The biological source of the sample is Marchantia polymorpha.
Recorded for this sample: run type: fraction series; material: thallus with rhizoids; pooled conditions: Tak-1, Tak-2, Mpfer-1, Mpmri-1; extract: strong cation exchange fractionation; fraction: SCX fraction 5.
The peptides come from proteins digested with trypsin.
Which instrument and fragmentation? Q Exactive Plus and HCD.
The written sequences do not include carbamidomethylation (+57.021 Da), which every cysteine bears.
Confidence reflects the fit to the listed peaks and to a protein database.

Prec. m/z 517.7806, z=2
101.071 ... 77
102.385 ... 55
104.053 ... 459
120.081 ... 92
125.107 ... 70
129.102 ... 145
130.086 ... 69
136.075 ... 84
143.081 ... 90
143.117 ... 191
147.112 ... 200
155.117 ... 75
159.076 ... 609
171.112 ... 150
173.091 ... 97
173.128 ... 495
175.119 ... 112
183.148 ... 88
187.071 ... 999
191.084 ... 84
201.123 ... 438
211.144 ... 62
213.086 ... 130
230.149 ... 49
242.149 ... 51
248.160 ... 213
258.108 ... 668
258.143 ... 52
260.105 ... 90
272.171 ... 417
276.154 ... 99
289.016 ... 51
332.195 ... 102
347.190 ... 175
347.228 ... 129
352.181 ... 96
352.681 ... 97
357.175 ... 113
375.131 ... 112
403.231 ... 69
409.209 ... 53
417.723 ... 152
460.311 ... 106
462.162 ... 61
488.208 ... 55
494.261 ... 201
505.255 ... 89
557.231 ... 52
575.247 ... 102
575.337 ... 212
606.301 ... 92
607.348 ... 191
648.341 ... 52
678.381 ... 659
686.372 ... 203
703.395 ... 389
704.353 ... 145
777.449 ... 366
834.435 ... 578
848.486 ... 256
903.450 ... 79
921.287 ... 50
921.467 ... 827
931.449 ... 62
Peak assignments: 187.071 (b2), 258.108 (b3), 678.381 (y6), 159.076 (a2), 777.449 (y7), 848.486 (y8), 494.261 (y4), 147.112 (y1), 607.348 (y5), 347.190 (y3), 129.102 (y1-H2O), 357.175 (b4), 332.195 (ALF internal), 276.154 (y2), 120.081 (immonium F), 403.231 (ALFA internal), 130.086 (y1-NH3), 258.143 (y2-H2O), 242.149 (AAV internal)
Top hit: DAAVALFAEK [high]
Precursor mass error: +2.2 ppm | Bonds covered: 8 of 9 | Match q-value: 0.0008 | Precursor neutral mass: 1033.547 Da | Residues whose order the peaks leave open: D1-A2
Likely interfering peptide: LSMQDLVTK [z=2] - 201.123 (b2), 248.160 (y2), 347.228 (y3), 460.311 (y4), 575.247 (b5), 575.337 (y5), 703.395 (y6), 834.435 (y7), 921.467 (y8)